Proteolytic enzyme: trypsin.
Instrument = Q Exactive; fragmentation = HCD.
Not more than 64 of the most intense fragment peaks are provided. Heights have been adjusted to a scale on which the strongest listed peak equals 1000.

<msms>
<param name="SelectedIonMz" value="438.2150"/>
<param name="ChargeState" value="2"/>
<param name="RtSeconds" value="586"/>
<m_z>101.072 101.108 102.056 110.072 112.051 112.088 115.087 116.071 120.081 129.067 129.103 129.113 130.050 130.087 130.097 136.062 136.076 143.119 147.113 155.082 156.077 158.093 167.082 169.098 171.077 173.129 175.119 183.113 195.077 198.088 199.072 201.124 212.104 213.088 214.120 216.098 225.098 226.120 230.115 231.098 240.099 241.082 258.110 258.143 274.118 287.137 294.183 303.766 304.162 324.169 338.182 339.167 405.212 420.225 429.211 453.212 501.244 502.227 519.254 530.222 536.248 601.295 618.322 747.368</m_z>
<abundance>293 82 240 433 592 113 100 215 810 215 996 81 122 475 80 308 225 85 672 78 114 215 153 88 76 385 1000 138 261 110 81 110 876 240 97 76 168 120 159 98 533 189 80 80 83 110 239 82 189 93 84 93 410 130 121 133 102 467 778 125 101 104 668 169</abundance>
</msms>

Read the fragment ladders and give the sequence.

A precursor at m/z 438.2150 with charge 2+ means a neutral mass of 874.415 Da.

y ladder, read from the C-terminal end, beginning with water plus a proton (19.018):
y1 175.119: +156.101 = R
y2 304.162: +129.043 = E
y3 405.212: +101.050 = T
y4 519.254: +114.042 = N
y5 618.322: +99.068 = V
y6 747.368: +129.046 = E
Remainder from the last y ion to MH+: 128.05 = Q

QEVNTER is the matched peptide, and its calculated mass is 874.414 Da.

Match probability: 99%
Fragment ions: 175.119: y(1), 519.254: y(4), 618.322: y(5), 240.099: b(2)-H2O, 502.227: y(4)-NH3, 405.212: y(3), 101.072: a(1), 102.056: immonium E, 158.093: y(1)-NH3, 241.082: b(2)-NH3, 304.162: y(2), 747.368: y(6), 230.115: a(2), 453.212: b(4)-H2O, 429.211: prec-H2O²⁺, 112.088: immonium R-NH3, 287.137: y(2)-NH3, 601.295: y(5)-NH3, 501.244: y(4)-H2O, 339.167: b(3)-H2O, 129.113: immonium R, 258.110: b(2)